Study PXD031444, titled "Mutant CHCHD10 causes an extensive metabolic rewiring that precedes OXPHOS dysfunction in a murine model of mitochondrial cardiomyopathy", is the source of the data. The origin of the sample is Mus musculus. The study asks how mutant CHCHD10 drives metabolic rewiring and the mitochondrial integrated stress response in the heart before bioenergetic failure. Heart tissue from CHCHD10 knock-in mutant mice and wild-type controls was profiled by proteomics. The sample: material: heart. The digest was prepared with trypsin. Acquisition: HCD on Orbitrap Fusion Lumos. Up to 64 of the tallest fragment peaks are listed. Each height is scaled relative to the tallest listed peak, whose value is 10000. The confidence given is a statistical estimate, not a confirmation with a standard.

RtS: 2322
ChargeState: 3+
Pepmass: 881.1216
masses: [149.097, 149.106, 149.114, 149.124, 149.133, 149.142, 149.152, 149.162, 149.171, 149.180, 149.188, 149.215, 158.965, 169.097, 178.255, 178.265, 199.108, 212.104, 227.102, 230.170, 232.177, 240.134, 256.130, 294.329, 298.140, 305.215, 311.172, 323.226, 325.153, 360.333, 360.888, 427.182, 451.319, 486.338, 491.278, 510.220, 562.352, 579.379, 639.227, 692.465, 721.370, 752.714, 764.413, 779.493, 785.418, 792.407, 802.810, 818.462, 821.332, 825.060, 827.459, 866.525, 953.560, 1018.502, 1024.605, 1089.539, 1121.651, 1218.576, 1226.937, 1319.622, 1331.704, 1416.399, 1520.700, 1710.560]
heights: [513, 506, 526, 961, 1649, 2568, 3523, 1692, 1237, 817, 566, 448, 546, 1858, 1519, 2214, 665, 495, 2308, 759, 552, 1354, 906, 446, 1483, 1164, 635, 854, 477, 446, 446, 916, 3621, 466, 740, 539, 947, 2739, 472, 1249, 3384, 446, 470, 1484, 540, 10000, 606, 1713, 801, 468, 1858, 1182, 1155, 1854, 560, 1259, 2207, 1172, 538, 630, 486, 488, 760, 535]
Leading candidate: (+304.21)-GETEAPEAETSNPASSSLQK(+304.21) (confidence 99%)
PTMs: a TMTpro tag on the N-terminus and a TMTpro tag on K20 | Molecular formula: C98[13C]14H183N25[15N]4O43 | Calculated monoisotopic mass: 2640.3376 Da | Mass error: +2.0 ppm | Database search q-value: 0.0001 | Taxon: Mus musculus | Precursor neutral mass: 2640.343 Da | Order not fixed by the main ion series: G1-E2, T3-E4, P6-E7, S11-N12
Interpreted peaks:
169.097 int(AP)
199.108 int(PE-28)
212.104 int(NP)
227.102 int(PE)
256.130 int(PAS)
298.140 int(EAP)
305.215 whole tag
427.182 int(EAPE)
451.319 y_1
491.278 b_2
562.352 y_2-17
579.379 y_2
692.465 y_3
721.370 b_4
764.413 a_5
779.493 y_4
792.407 b_5
866.525 y_5
953.560 y_6
1018.502 b_7
1024.605 y_7
1089.539 b_8
1121.651 y_8
1218.576 b_9
1319.622 b_10
1520.700 b_12